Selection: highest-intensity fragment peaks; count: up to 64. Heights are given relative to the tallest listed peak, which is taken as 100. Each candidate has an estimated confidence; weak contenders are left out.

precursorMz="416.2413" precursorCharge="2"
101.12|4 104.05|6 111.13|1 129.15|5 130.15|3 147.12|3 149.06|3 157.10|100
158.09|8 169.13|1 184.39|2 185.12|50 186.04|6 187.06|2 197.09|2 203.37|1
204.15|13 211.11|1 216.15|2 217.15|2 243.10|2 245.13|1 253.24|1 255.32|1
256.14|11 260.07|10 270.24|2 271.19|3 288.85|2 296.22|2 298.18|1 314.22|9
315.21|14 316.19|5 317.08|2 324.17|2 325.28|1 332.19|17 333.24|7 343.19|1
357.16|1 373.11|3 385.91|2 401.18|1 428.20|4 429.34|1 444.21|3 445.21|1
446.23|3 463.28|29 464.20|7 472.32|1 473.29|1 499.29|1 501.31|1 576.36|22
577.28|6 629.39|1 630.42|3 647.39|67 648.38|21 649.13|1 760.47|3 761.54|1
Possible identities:
1. ALALMQGK, probability 0.99
Modified residues: none
Theoretical neutral mass: 830.4684 Da
Share of listed intensity explained: 79%
Bond coverage: 7 of 7
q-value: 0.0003
Source protein: dITP/XTP pyrophosphatase (Ccel_1353, B8I1A9)
Precursor neutral mass: 830.468 Da
Interpreted peaks:
mz,ion
104.05,immonium M
129.15,y1-H2O
147.12,y1
157.10,a2
185.12,b2
204.15,y2
256.14,b3
288.85,y5^2+
314.22,y3-H2O
315.21,y3-NH3
332.19,y3
446.23,y4-NH3
463.28,y4
464.20,y4 isotope
576.36,y5
577.28,y5 isotope
630.42,y6-NH3
647.39,y6
648.38,y6 isotope
760.47,y7
761.54,y7 isotope

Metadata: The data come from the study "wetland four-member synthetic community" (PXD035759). Experimental condition: organism: Ruminiclostridium cellulolyticum + Desulfovibrio vulgaris + Methanospirillum hungatei + Methanosaeta concilii; strain: H10 + Hildenborough + JF-1 + GP6; material: cells (quad-culture cell pellet); medium: modified VM medium with 10 g/L cellulose. Proteolysis: trypsin. These are HCD spectra acquired on LTQ Orbitrap Elite. Fragments were measured at unit resolution, so match them within 0.5 m/z.